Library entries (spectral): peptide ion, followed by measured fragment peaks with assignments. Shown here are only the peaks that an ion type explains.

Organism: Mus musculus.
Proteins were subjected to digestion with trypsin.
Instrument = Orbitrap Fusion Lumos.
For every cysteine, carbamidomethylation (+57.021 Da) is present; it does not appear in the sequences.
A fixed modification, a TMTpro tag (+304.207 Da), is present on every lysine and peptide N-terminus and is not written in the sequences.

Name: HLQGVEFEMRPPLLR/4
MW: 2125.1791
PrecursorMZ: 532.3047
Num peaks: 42
101.071 135 Imm-Q
102.055 115 Imm-E
110.072 375 Imm-H
112.088 60 Imm-R-17
120.081 135 Imm-F
157.098 51 internal-GV
158.093 41 y(1)-17
175.120 377 y(1)
186.088 52 internal-QG
221.641 311 b(1)^2
242.151 37 internal-LQ
249.124 78 internal-EF-28
277.120 63 internal-EF
288.152 42 internal-MR
288.204 46 y(2)
298.201 48 y(5)^2
305.216 141 tag ion
342.213 86 b(3)^2
370.723 134 b(4)^2
414.280 318 a(1)
441.773 250 y(7)^2
442.275 999 b(1)
484.781 51 b(6)^2
498.341 70 y(4)
506.292 33 y(8)^2
527.369 39 a(2)
555.361 169 b(2)
578.372 97 y(5)-17
579.829 205 y(9)^2
595.397 486 y(5)
635.347 42 y(10)-18^2
644.350 134 y(10)^2
693.889 70 y(11)^2
722.395 440 y(12)^2
734.468 63 y(6)-17
777.424 78 y(13)-18^2
777.916 301 y(13)-17^2
786.424 160 y(13)^2
842.967 108 y(14)^2
865.511 103 y(7)-17
994.558 98 y(8)-17
1141.627 91 y(9)-17
Certainty: 0.99